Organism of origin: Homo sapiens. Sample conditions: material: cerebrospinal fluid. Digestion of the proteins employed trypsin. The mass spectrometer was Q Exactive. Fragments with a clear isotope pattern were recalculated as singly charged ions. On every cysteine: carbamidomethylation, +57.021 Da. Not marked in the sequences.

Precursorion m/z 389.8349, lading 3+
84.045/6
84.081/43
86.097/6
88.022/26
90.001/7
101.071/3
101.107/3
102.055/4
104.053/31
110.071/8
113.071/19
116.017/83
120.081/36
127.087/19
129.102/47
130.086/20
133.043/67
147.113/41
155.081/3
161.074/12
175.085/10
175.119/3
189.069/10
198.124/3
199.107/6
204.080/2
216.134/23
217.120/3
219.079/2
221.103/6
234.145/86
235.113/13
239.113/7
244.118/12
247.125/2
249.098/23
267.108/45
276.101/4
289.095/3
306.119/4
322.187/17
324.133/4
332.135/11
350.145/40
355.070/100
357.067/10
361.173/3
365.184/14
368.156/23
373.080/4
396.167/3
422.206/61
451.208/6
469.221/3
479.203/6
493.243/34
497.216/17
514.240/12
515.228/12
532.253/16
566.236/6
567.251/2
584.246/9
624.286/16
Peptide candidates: {"EHTFCAGMSK": "very strong, 99%"}
Bonds covered: 8 of 9
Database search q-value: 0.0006
Protein: Haptoglobin (HP, P00738)
Taxon: Homo sapiens
Order not shown by the fragments: E1-H2
Assignments: Imm-E-H2O (84.045) | Imm-K-NH3 (84.081) | Imm-K (101.107) | a1 (102.055) | Imm-M (104.053) | Imm-H (110.071) | Imm-F (120.081) | y1-H2O (129.102) | y1-NH3 (130.086) | Imm-C(cam) (133.043) | y1 (147.113) | internal GM-CO (161.074) | internal GM (189.069) | y2-H2O (216.134) | y2-NH3 (217.120) | internal MS (219.079) | y2 (234.145) | a2 (239.113) | y5(2+) (247.125) | b2-H2O (249.098) | b2 (267.108) | internal GMS (276.101) | internal CAG (289.095) | b3-H2O (350.145) | y3 (365.184) | b3 (368.156) | y4 (422.206) | y5 (493.243) | b4-H2O (497.216) | b4 (515.228) | precursor(2+) (584.246)